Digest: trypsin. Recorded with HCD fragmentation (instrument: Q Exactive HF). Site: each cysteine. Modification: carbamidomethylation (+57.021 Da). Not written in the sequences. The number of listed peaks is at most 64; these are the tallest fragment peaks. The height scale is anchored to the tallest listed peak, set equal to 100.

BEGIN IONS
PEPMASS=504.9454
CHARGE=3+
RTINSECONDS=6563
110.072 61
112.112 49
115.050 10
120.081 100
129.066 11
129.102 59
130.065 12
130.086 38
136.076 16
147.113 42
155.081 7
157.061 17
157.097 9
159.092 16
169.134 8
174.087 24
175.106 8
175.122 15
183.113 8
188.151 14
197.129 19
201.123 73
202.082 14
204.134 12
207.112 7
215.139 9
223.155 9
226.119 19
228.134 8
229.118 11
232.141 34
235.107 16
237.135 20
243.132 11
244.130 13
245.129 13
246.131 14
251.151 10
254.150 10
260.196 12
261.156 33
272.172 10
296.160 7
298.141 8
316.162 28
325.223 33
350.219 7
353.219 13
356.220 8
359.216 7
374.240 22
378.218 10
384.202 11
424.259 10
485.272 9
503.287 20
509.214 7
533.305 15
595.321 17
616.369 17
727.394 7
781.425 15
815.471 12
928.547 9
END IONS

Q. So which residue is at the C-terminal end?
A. Residue: lysine (K).

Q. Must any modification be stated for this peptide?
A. Nope.

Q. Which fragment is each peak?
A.
110.072 imm(H)
120.081 imm(F)
129.102 y1-H2O
130.086 y1-NH3
147.113 y1
174.087 a2
202.082 b2
244.130 y2-NH3
261.156 y2
350.219 int. VHL
356.220 int. IEL
374.240 y3
384.202 int. FVH
485.272 y4-H2O
503.287 y4
533.305 y9(2+)
616.369 y5
727.394 y6-NH3
928.547 y8

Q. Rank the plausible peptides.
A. NSFVHLAQIELNK
Est. probability: 99%

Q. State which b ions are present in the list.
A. b2.

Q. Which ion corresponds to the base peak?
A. The annotation at m/z 120.081 is imm(F), which stands for the immonium ion of phenylalanine.